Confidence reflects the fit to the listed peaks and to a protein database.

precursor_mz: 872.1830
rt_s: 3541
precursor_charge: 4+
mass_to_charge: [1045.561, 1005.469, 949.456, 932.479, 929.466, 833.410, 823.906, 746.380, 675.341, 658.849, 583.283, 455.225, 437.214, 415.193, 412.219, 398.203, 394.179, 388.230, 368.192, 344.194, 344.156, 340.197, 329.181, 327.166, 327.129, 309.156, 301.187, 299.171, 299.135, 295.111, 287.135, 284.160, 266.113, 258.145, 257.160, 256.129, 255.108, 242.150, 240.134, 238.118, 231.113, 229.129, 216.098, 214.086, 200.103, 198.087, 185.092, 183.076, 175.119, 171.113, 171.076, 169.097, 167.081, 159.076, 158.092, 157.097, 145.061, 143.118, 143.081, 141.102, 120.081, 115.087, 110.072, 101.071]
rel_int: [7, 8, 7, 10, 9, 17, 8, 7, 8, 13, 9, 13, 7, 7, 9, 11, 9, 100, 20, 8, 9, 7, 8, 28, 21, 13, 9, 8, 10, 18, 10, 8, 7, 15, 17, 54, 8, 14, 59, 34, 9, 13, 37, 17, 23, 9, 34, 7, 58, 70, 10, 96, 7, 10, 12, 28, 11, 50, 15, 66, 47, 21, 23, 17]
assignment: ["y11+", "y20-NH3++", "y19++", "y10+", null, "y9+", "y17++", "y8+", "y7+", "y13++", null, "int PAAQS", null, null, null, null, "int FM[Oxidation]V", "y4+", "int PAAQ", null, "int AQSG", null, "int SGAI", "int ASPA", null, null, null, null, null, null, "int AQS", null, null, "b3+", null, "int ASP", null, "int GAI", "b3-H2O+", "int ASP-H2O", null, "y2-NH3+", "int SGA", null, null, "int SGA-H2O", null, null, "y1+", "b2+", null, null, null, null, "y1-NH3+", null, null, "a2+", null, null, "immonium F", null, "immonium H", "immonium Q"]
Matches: {"VASPAAQSGAIFM[Oxidation]VIENHGASDDRLVSAATDAAAR": "fairly high, 85%"}
Elemental formula: C146H237N45O52S
Calculated monoisotopic mass: 3484.7005 Da
Backbone bonds with an ion: 12 of 34
Taxon: Cereibacter sphaeroides
Neutral mass: 3484.703 Da

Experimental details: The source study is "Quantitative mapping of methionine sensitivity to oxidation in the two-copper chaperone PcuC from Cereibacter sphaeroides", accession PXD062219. Taxon: Cereibacter sphaeroides. Sample conditions: material: purified recombinant protein (PcuC). Protein cleavage by trypsin. Data acquired on Q Exactive.